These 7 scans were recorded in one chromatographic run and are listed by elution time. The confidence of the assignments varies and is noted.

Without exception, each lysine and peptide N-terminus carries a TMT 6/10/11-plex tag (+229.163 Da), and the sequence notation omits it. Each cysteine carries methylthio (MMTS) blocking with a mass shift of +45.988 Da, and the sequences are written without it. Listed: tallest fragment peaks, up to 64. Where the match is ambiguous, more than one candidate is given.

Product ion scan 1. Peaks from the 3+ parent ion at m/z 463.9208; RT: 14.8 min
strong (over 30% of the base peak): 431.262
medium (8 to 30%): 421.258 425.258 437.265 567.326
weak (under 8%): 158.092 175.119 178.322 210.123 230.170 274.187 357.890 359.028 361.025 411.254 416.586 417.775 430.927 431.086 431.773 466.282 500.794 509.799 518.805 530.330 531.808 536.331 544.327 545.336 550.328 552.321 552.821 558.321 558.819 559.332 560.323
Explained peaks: precursor-H3PO4^3 = 431.26 | b6-H3PO4^2 = 509.80 | y1 = 175.12 | b4^2 = 431.77 | y2 = 274.19 | b7-H3PO4^2 = 559.33 | cleaved tag = 230.17 | b5-H3PO4^2 = 466.28 | y1-NH3 = 158.09
ID: TSSKS[+79.9663]SVR (prob. 0.15); else TSSKSS[+79.9663]VR (prob. 0.15)
The doubt is over which residue is modified.
Observed mass: 1388.741 Da

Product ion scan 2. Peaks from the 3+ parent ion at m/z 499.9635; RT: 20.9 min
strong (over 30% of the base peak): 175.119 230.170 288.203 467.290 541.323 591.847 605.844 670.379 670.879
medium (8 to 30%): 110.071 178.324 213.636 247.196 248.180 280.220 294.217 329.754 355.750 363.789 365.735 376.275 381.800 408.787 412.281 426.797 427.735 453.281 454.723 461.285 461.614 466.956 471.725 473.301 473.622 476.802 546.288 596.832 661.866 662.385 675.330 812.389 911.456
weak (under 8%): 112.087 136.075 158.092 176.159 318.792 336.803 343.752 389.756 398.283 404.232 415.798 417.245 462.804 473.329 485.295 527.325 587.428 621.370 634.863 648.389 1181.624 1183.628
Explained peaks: b6^2 = 605.84 | y2 = 288.20 | cleaved tag = 230.17 | b5^2 = 541.32 | y1 = 175.12 | b3^2 = 412.28 | b4^2 = 476.80 | y6 = 812.39 | immonium H = 110.07 | b1^2 = 294.22 | y5 = 675.33 | y4 = 546.29 | y7 = 911.46 | b7^2 = 662.39 | b2^2 = 343.75 | y3 = 417.25 | y1-NH3 = 158.09 | b1 = 587.43 | immonium R-NH3 = 112.09
ID: KVHEEEIR (prob. 0.98)
Modified residues: only the fixed ones; Organism: Mus musculus; Observed mass: 1496.869 Da

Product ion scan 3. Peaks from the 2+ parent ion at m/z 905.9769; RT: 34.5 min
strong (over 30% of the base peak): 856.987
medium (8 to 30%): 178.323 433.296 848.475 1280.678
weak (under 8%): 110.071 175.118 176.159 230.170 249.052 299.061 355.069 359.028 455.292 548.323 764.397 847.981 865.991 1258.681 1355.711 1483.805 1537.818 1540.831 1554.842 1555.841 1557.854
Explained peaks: none
ID: no confident match
Observed mass: 1809.939 Da

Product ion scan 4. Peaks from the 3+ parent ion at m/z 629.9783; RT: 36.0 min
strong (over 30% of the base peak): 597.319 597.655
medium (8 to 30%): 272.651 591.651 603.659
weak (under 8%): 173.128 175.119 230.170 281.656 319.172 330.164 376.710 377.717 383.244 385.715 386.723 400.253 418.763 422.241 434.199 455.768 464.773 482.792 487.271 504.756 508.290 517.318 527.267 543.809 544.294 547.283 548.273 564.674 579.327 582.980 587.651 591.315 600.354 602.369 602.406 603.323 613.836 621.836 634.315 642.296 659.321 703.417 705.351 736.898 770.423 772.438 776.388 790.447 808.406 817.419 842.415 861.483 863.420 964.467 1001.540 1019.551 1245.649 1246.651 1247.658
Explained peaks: none
ID: no peptide assigned
Observed mass: 1886.913 Da

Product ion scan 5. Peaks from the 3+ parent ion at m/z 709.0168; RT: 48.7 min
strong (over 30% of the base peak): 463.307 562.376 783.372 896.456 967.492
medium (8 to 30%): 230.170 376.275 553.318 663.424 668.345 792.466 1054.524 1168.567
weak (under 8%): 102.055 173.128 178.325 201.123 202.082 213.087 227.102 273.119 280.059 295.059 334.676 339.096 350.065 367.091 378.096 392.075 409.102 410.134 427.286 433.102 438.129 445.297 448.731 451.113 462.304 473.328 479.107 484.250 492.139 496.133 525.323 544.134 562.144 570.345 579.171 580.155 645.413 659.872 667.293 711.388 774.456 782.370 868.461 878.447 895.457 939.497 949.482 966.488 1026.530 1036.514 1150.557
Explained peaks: none
ID: not identified
Observed mass: 2124.029 Da

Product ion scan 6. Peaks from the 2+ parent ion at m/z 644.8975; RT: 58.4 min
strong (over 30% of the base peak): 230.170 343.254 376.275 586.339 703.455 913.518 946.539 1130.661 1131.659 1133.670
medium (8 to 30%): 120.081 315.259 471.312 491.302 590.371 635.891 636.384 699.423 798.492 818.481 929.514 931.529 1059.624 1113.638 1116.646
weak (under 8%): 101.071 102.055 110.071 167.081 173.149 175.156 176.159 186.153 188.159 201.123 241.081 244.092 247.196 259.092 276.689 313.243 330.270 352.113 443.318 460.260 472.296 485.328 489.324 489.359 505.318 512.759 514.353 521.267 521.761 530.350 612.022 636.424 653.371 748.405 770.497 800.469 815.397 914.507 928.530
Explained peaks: cleaved tag = 230.17 | y1 = 376.28 | b3 = 586.34 | b6 = 913.52 | y4 = 703.46 | y6 = 946.54 | b1 = 343.25 | y2 = 491.30 | b4 = 699.42 | b5 = 798.49 | a1 = 315.26 | y5 = 818.48 | y3 = 590.37 | b2 = 471.31 | precursor-H2O^2 = 635.89 | precursor-NH3^2 = 636.38 | y6-NH3 = 929.51 | y6-H2O = 928.53 | a2 = 443.32 | a5 = 770.50 | int(QD) = 244.09 | immonium Q = 101.07 | y5-H2O = 800.47
ID: LQDLVDK (prob. 0.90)
Modified residues: only the fixed ones; Observed mass: 1287.780 Da

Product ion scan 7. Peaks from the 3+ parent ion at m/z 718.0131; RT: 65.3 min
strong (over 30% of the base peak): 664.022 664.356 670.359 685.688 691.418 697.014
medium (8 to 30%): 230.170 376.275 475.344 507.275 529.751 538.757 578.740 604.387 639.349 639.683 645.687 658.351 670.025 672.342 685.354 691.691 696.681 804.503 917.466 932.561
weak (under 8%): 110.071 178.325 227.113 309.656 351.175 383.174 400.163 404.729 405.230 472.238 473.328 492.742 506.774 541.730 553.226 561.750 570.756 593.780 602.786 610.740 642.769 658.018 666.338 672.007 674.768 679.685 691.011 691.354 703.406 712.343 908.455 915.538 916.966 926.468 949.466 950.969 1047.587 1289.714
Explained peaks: y4 = 691.42 | y1 = 376.28 | cleaved tag = 230.17 | y6 = 932.56 | y2 = 475.34 | precursor-CH4SO^3 = 696.68 | precursor-H3PO4^3 = 685.35 | y3 = 604.39 | y5 = 804.50 | y7 = 1047.59 | b7-H3PO4^2 = 561.75 | y6-NH3 = 915.54 | b7^2 = 610.74 | b4-H3PO4^2 = 383.17 | precursor-NH3^3 = 712.34 | y9 = 1289.71 | b8^2 = 674.77 | b6^2 = 553.23
ID: M[+15.9949]CRT[+79.9663]LEDQLSEVK (prob. 0.98)
Modified residues: oxidation on M1 and phosphorylation on T4; Organism: Mus musculus; Observed mass: 2151.017 Da

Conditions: Source organism: Mus musculus. Recorded for this sample: strain: C57BL/6J; material: quadriceps muscle; extract: TiO2 phosphopeptide enrichment (acetyl-lysine flow-through); sex: female; mixed groups: young, aged, aged + Corylin, pooled reference. enzyme=trypsin. Acquisition was done on Orbitrap Fusion Lumos.